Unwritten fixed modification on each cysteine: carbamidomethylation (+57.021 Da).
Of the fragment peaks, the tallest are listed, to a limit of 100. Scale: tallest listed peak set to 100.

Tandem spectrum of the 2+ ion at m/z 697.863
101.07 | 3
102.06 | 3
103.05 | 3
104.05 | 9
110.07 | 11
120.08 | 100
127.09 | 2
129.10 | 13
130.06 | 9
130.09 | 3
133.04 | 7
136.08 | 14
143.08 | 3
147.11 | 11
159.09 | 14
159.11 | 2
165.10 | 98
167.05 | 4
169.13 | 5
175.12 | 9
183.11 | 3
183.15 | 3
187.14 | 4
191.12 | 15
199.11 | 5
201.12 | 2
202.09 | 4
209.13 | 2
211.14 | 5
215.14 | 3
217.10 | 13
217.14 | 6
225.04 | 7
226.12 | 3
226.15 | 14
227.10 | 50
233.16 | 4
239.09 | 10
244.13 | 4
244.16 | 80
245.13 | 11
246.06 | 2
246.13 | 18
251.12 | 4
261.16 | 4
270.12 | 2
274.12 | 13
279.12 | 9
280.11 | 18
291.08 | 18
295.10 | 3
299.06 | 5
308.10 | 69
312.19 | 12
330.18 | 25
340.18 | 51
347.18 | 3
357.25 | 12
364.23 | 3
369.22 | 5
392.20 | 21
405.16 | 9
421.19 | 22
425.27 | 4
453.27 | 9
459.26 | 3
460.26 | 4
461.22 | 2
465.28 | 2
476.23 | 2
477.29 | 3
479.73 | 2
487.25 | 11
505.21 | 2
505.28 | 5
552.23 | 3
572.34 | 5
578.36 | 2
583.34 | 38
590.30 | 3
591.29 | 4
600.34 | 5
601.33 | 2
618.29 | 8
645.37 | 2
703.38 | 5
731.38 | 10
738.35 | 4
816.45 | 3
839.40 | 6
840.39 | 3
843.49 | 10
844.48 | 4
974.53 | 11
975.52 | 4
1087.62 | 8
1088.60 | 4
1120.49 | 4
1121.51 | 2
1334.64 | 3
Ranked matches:
  FCLMFLPEIPK (99%)
Mods: only the fixed ones | Formula: C67H103N13O15S2 | Calculated monoisotopic mass: 1393.7138 Da | Intensity explained: 49% | Bond coverage: 7 of 10 | Source protein: Putative Ubiquinone/menaquinone biosynthesis methyltransferase UbiE (NITMOv2_4119, A0A0K2GHU6) | Position in protein: 128-138
Annotation: 147.11 -> y1+ | 244.16 -> y2+ | 357.25 -> y3+ | 583.34 -> y5+ | 843.49 -> y7+ | 974.53 -> y8+ | 1087.62 -> y9+ | 308.10 -> b2+ | 421.19 -> b3+ | 552.23 -> b4+ | 129.10 -> y1-H2O+ | 130.09 -> y1-NH3+ | 226.15 -> y2-H2O+ | 280.11 -> a2+ | 340.18 -> int. LPE | 392.20 -> int. LMF | 405.16 -> int. CLM | 453.27 -> int. LPEI | 487.25 -> int. FLPE | 505.28 -> int. LMFL | 102.06 -> E immonium | 104.05 -> M immonium | 120.08 -> F immonium | 133.04 -> C(cam) immonium
Further peaks fit a co-eluting peptide: LLHTLMNESMVWTLSGHTFWTER, charge 4, m/z 698.09; its peaks: 175.12 -> y1+ | 364.23 -> b3+ | 465.28 -> b4+ | 578.36 -> b5+ | 591.29 -> y4+ | 738.35 -> y5+ | 839.40 -> y6+ | 1334.64 -> y11+

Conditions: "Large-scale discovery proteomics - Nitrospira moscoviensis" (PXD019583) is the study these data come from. Sampled organism(s): Nitrospira moscoviensis. The proteins were cleaved with trypsin. What were the spectra measured on? Q Exactive.